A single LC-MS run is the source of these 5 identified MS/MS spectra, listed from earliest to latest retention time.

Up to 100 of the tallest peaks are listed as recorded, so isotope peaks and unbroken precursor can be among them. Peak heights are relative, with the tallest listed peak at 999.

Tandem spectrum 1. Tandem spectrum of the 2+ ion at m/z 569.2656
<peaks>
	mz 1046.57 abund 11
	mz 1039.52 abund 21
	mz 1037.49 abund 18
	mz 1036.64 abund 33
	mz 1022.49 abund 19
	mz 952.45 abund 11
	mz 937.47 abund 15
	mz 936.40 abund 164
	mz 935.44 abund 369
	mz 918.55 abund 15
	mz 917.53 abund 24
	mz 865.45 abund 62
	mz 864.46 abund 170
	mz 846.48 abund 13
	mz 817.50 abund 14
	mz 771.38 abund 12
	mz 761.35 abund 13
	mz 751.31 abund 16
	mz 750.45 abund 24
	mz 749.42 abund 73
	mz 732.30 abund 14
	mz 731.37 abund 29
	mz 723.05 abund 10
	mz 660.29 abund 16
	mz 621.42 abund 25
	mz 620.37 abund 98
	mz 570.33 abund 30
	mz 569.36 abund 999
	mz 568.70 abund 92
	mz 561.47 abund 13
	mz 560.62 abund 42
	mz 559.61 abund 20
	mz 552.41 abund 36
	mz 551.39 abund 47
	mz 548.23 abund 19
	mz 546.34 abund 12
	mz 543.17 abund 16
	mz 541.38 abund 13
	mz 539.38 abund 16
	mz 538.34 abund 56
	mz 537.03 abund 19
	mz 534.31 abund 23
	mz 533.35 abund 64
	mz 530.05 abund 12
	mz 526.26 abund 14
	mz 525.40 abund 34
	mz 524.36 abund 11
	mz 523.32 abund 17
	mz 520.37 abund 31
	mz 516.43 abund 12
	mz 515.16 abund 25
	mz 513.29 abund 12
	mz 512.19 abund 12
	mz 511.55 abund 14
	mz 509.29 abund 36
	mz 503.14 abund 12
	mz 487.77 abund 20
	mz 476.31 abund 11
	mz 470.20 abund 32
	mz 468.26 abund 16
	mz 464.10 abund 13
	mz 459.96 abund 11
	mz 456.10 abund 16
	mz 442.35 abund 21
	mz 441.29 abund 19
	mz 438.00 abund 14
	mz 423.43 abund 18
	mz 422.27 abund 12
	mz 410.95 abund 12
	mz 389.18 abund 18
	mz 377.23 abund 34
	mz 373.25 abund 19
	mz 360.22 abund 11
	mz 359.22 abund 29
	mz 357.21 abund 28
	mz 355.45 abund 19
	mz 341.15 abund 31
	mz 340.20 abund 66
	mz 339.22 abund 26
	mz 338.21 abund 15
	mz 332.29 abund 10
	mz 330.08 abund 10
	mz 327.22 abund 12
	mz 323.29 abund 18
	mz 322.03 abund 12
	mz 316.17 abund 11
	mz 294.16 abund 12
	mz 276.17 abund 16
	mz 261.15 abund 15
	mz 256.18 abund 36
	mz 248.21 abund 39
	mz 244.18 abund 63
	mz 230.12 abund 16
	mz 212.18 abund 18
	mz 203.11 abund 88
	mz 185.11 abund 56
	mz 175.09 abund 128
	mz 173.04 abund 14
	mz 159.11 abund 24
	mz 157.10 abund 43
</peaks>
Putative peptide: TTADESGVETK, probability 99%
Mods: none; Intensity explained: 41%
Peak assignments:
175.09	a2
185.11	b2-H2O
203.11	b2
248.21	y2
256.18	b3-H2O
359.22	y3-H2O
377.23	y3
389.18	b4
476.31	y4
533.35	y5
534.31	y5 isotope
560.62	precursor-H2O²⁺
620.37	y6
621.42	y6 isotope
731.37	y7-H2O
732.30	y7-H2O isotope
749.42	y7
750.45	y7 isotope
761.35	b8
846.48	y8-H2O
864.46	y8
865.45	y8 isotope
917.53	y9-H2O
918.55	y9-H2O isotope
935.44	y9
936.40	y9 isotope
1036.64	y10
1037.49	y10 isotope

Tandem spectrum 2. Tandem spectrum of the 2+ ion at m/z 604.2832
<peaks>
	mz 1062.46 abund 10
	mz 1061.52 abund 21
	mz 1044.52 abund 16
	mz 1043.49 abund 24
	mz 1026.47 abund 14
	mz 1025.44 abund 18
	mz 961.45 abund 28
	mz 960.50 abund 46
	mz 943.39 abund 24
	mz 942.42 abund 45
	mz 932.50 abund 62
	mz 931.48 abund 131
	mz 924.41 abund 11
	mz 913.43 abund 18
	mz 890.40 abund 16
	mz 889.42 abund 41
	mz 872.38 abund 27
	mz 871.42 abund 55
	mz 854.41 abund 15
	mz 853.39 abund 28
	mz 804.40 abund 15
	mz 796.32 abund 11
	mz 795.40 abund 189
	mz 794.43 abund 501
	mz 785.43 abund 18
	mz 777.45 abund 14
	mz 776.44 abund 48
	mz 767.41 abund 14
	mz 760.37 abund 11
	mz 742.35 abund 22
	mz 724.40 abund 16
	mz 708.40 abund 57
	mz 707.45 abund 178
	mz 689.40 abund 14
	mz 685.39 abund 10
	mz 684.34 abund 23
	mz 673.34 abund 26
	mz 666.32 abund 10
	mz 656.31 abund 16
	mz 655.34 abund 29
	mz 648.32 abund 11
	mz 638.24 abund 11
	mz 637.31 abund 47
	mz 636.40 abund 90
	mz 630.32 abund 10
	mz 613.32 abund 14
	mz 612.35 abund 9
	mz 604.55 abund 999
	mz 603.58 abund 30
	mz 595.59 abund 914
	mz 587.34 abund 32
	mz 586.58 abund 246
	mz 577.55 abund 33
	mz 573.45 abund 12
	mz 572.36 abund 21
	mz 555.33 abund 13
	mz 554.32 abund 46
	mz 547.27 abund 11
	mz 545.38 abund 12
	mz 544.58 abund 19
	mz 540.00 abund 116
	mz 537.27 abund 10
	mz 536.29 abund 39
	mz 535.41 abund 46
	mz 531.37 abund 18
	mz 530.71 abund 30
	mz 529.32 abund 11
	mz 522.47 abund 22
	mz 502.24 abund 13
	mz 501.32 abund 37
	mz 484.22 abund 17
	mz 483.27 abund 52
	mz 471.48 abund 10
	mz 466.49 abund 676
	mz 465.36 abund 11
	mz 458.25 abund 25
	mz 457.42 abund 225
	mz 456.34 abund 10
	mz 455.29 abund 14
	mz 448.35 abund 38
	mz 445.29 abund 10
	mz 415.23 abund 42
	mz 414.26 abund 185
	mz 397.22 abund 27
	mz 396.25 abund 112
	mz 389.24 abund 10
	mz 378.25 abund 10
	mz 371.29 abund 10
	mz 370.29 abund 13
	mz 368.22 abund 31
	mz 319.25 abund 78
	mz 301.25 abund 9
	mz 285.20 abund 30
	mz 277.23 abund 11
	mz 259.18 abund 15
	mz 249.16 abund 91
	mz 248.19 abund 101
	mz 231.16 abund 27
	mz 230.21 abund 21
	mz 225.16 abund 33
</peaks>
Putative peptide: EFHSATSEATK, probability 99%
Mods: none; Intensity explained: 66%
Peak assignments:
230.21	y2-H2O
231.16	y2-NH3
248.19	y2
319.25	y3
396.25	b3-H2O
414.26	b3
415.23	b3 isotope
448.35	y4
457.42	y9-H2O²⁺
466.49	y9²⁺
483.27	b4-H2O
484.22	b4-H2O isotope
501.32	b4
502.24	b4 isotope
535.41	y5
540.00	y10²⁺
554.32	b5-H2O
555.33	b5-H2O isotope
572.36	b5
595.59	precursor-H2O²⁺
636.40	y6
637.31	y6 isotope
655.34	b6-H2O
656.31	b6-H2O isotope
673.34	b6
707.45	y7
708.40	y7 isotope
742.35	b7-H2O
776.44	y8-H2O
794.43	y8
795.40	y8 isotope
871.42	b8-H2O
872.38	b8-H2O isotope
889.42	b8
890.40	b8 isotope
931.48	y9
942.42	b9-H2O
943.39	b9-H2O isotope
960.50	b9
961.45	b9 isotope
1043.49	b10-H2O
1044.52	b10-H2O isotope

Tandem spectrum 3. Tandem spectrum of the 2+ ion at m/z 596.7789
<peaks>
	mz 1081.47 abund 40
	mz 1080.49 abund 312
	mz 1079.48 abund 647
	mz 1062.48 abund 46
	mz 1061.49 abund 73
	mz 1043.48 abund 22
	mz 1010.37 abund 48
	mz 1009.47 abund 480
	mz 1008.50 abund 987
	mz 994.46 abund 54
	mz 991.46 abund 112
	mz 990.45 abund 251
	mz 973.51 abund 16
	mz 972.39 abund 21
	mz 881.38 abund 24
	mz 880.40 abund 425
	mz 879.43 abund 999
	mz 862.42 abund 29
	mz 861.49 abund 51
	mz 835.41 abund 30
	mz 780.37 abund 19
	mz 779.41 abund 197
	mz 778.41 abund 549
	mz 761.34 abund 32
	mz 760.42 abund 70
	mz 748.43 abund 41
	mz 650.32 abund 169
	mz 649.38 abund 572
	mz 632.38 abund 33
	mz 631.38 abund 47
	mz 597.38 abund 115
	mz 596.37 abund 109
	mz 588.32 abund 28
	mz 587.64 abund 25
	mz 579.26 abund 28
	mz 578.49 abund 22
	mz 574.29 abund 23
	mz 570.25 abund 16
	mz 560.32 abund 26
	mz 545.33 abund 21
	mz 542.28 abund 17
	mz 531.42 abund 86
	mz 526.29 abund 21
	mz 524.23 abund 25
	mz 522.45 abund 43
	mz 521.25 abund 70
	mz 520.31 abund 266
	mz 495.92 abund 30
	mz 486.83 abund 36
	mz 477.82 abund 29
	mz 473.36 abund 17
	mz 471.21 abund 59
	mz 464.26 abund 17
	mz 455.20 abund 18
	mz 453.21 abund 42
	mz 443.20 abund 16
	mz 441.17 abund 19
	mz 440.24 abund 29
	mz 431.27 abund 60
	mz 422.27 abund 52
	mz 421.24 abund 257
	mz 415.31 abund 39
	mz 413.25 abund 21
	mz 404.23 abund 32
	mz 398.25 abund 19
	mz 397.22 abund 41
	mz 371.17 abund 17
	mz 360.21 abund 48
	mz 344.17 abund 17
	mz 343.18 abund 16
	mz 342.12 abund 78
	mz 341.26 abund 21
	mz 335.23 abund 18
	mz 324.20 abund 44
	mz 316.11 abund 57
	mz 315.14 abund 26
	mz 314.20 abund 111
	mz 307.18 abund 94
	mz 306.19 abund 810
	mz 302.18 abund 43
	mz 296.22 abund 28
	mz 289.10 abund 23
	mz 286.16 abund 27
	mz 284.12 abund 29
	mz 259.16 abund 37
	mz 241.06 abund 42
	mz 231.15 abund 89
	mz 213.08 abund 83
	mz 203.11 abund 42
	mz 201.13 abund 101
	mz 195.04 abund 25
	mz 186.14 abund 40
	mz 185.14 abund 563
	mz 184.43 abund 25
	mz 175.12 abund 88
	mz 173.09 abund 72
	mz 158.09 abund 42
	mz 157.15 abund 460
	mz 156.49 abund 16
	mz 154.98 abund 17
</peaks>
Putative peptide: LAETEEVDMR, probability 99%
Mods: none; Intensity explained: 77%
Peak assignments:
157.15	a2 or y1-H2O
175.12	y1
185.14	b2
286.16	a3
296.22	b3-H2O
306.19	y2
314.20	b3
397.22	b4-H2O
404.23	y3-NH3
415.31	b4
421.24	y3
422.27	y3 isotope
440.24	y7²⁺
520.31	y4
521.25	y4 isotope
526.29	b5-H2O
531.42	y9-H2O²⁺
631.38	y5-H2O
649.38	y5
650.32	y5 isotope
760.42	y6-H2O
778.41	y6
779.41	y6 isotope
861.49	y7-H2O
879.43	y7
880.40	y7 isotope
990.45	y8-H2O or a9
1008.50	y8
1009.47	y8 isotope
1061.49	y9-H2O
1079.48	y9
1080.49	y9 isotope

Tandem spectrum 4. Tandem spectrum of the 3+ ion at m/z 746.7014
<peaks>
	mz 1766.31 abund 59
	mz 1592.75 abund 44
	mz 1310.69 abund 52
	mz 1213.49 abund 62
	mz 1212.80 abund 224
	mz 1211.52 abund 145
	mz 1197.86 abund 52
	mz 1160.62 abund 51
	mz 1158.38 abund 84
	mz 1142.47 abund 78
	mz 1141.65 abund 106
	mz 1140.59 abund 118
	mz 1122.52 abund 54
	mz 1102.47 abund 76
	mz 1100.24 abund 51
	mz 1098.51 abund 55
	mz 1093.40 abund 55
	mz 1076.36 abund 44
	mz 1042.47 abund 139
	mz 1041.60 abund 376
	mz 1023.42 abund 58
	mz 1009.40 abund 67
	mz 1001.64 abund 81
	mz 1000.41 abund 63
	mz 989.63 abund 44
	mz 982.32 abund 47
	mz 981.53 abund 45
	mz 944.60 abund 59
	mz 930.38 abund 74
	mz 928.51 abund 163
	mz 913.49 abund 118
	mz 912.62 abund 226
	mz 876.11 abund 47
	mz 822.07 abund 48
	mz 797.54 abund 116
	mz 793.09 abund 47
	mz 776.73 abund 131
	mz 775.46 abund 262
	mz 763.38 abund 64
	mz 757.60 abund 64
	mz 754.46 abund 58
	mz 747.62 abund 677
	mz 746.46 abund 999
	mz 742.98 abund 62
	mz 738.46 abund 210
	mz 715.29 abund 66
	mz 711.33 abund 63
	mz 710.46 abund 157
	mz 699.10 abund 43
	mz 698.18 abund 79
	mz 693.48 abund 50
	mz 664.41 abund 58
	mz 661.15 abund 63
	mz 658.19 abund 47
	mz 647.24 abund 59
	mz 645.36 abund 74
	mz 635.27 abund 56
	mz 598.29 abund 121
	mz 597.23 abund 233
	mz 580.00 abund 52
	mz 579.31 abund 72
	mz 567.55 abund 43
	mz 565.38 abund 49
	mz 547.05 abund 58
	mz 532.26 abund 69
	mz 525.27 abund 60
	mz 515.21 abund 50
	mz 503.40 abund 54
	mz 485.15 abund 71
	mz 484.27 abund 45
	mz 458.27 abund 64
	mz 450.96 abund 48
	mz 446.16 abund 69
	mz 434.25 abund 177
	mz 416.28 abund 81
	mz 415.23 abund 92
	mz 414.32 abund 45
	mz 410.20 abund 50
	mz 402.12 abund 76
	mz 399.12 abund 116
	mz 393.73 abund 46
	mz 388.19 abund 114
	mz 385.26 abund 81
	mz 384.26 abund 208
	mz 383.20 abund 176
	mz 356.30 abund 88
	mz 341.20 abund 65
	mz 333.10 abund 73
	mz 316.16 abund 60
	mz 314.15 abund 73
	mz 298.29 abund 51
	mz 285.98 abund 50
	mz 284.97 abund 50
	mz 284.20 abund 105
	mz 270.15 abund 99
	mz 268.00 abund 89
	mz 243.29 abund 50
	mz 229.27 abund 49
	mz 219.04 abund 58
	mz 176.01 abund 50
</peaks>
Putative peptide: VANVVTNDDVAVEDSLYTTGR, probability 99%
Mods: none; Intensity explained: 28%
Peak assignments:
333.10	y3
384.26	b4
434.25	y4
579.31	y5-H2O
597.23	y5
598.29	y5 isotope
710.46	y6
711.33	y6 isotope
797.54	y7
912.62	y8
913.49	y8 isotope
928.51	b9
944.60	b18-H2O²⁺
1041.60	y9
1042.47	y9 isotope
1098.51	b11
1140.59	y10
1141.65	y10 isotope
1211.52	y11
1310.69	y12

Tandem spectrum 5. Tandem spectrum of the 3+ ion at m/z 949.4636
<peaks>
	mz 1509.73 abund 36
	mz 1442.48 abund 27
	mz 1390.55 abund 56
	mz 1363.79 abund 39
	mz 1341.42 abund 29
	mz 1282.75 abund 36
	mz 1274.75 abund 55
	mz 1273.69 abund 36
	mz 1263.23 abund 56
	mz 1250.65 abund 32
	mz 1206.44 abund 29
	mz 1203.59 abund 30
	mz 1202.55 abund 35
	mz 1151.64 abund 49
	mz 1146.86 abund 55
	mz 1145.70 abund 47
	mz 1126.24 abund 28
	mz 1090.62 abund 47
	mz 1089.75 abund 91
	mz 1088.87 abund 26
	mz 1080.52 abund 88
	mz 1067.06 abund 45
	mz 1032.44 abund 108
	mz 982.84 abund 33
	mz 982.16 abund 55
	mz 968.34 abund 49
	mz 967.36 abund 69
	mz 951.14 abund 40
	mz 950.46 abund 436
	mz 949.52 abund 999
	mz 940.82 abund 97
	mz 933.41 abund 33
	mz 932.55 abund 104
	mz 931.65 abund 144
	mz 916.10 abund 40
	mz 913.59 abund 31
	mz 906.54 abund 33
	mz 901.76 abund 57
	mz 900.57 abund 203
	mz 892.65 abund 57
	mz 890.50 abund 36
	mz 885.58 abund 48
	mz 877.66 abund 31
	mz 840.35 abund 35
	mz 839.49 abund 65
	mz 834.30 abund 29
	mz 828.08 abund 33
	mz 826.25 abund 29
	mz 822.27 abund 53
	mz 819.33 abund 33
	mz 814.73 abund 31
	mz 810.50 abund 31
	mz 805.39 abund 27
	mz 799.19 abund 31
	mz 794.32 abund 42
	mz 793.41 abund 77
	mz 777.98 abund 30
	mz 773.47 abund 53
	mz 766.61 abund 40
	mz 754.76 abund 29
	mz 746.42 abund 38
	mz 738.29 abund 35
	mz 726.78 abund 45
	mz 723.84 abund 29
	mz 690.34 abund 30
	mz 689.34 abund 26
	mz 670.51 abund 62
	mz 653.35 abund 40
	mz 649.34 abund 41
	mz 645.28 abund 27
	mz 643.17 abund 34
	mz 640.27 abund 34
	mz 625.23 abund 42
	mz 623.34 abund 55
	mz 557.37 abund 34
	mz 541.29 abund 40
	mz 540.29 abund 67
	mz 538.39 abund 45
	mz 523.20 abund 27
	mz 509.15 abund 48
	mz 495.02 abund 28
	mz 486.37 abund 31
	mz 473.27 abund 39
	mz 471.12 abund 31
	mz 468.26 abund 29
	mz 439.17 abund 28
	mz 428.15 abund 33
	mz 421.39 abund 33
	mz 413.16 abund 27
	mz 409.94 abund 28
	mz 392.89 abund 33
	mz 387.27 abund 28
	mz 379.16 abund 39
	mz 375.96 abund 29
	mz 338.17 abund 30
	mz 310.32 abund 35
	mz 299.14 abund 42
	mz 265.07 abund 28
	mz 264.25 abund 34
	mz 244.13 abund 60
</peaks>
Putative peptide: LANEELLTYYQTQQALKTDDETMK, probability 99%
Mods: none; Intensity explained: 25%
Peak assignments:
299.14	b3
379.16	y3
428.15	b4
557.37	b5
623.34	y5
653.35	b6-NH3
670.51	b6
738.29	y6
819.33	y14²⁺
839.49	y7
840.35	y7 isotope
900.57	y15²⁺
931.65	b16-H2O²⁺
940.82	b16²⁺
967.36	y8
968.34	y8 isotope
982.16	y16²⁺
1032.44	y17²⁺
1080.52	y9
1145.70	y19²⁺
1151.64	y10
1274.75	y21²⁺

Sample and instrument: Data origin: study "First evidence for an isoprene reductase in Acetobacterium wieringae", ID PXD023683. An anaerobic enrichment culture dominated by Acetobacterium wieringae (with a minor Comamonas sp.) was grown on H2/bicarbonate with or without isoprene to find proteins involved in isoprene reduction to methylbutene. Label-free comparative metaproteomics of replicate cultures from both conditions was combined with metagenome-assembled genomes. Proteins were subjected to digestion with trypsin. The fragmentation method was HCD, and the measurements were made on Orbitrap Fusion Lumos. Fragment m/z values are accurate only to about 0.5.